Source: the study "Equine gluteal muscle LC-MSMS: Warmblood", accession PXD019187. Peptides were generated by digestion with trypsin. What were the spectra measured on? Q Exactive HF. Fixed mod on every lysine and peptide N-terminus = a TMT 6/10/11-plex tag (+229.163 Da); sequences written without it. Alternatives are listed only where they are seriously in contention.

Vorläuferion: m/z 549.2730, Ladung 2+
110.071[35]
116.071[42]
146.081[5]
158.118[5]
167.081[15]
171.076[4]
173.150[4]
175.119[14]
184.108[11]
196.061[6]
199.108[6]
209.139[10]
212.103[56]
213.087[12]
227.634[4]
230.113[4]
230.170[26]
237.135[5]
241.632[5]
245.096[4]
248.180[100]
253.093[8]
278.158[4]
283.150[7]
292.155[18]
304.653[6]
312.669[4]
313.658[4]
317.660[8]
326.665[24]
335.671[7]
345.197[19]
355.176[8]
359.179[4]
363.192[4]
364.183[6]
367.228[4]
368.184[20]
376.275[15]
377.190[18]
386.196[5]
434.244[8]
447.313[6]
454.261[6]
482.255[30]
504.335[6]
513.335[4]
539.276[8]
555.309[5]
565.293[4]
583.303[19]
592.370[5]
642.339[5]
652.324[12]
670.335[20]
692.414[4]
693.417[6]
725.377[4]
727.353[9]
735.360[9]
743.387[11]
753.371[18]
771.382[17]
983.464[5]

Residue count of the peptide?
8 residues long.

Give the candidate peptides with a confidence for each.
DHTSTPNP [99%]

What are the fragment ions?
immonium H 110.071, y1 116.071, y2-18 212.103, y2-17 213.087, y2 230.113, intact tag 230.170, b4-18(2+) 326.665, b4(2+) 335.671, b1 345.197, b5-18(2+) 377.190, b5(2+) 386.196, a2 454.261, b2 482.255, a3 555.309, b3-18 565.293, b3 583.303, a4 642.339, b4-18 652.324, b4 670.335, a5 743.387, b5-18 753.371, b5 771.382

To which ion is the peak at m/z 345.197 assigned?
The ion b1 accounts for m/z 345.197: the first residue (D), charge 1+.

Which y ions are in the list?
y1 and y2.

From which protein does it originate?
Ankyrin 1 (ANK1, A0A3Q2H0D3), residues 1874 to 1881.